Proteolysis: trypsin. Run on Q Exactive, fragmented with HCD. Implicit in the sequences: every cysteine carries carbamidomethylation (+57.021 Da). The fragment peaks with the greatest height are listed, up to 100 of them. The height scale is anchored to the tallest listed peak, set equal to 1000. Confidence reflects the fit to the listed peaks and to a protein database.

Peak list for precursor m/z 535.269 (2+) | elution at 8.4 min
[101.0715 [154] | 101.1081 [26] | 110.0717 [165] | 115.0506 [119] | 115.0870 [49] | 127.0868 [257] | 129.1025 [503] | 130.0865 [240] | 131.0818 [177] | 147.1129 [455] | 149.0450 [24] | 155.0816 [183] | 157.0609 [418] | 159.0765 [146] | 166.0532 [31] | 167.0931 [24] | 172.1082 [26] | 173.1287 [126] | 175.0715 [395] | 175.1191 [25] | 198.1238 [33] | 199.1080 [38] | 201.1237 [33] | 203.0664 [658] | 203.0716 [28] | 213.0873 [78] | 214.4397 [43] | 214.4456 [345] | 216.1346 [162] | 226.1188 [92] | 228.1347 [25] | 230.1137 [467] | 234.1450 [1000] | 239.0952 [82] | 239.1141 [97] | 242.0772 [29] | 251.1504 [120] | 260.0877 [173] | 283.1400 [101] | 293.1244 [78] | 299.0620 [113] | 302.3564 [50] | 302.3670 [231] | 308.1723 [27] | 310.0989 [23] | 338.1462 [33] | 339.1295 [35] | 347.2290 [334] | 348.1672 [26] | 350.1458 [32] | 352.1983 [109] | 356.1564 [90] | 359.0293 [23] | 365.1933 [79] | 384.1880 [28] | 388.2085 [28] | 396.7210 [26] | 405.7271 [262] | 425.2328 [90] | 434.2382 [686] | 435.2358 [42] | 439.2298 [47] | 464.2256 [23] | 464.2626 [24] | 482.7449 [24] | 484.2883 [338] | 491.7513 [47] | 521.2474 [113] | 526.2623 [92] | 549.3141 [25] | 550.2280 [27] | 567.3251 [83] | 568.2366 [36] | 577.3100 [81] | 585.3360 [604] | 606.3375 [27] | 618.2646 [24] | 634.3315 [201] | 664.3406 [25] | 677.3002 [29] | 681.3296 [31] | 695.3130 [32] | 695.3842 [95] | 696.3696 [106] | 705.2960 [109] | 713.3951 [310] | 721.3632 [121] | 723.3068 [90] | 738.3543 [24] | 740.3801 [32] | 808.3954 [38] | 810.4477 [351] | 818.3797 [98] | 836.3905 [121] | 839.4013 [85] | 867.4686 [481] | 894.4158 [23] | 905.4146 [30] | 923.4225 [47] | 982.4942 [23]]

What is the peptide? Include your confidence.
SDGPQTHLSK
Estimated confidence: very strong

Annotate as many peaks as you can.
147.1129 is y1 +K, 234.1450 is y2 +S, 347.2290 is y3 +L, 484.2883 is y4 +H, 585.3360 is y5 +T, 713.3951 is y6 +Q, 810.4477 is y7 +P, 405.7271 is y7++, 867.4686 is y8 +G, 434.2382 is y8++, 982.4942 is y9 +D, 491.7513 is y9++, 203.0664 is b2 +SD, 260.0877 is b3 +G, 723.3068 is b7, 836.3905 is b8 +L, 923.4225 is b9 +S, 129.1025 is y1-H2O, 130.0865 is y1-NH3, 216.1346 is y2-H2O, 567.3251 is y5-H2O, 695.3842 is y6-H2O, 696.3696 is y6-NH3, 396.7210 is y7-H2O++, 425.2328 is y8-H2O++, 482.7449 is y9-H2O++, 242.0772 is b3-H2O, 339.1295 is b4-H2O, 568.2366 is b6-H2O, 705.2960 is b7-H2O, 818.3797 is b8-H2O, 905.4146 is b9-H2O, 175.0715 is a2, 695.3130 is a7, 808.3954 is a8, 526.2623 is parent-H2O++, 127.0868 is int. GP-CO, 155.0816 is int. GP, 173.1287 is int. LS-CO, 198.1238 is int. PQ-CO, 201.1237 is int. LS, 226.1188 is int. PQ, 230.1137 is int. QT, 239.1141 is int. TH, 251.1504 is int. HL, 283.1400 is int. GPQ, 352.1983 is int. THL, 384.1880 is int. GPQT, 439.2298 is int. THLS, 464.2256 is int. PQTH, 577.3100 is int. PQTHL, 664.3406 is int. PQTHLS, 101.0715 is imm. Q, 101.1081 is imm. K, 110.0717 is imm. H

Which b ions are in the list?
b2, b3, b7, b8 and b9.

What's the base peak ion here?
The identity of the m/z 234.1450 peak is y2: the last 2 residues (SK), charge 1+.

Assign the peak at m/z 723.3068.
mz=723.3068; ion=b7; description=the first 7 residues (SDGPQTH), charge 1+

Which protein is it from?
Phospho-N-acetylmuramoyl-pentapeptide-transferase (mraY, Q5ZSA2), residues 59 to 68.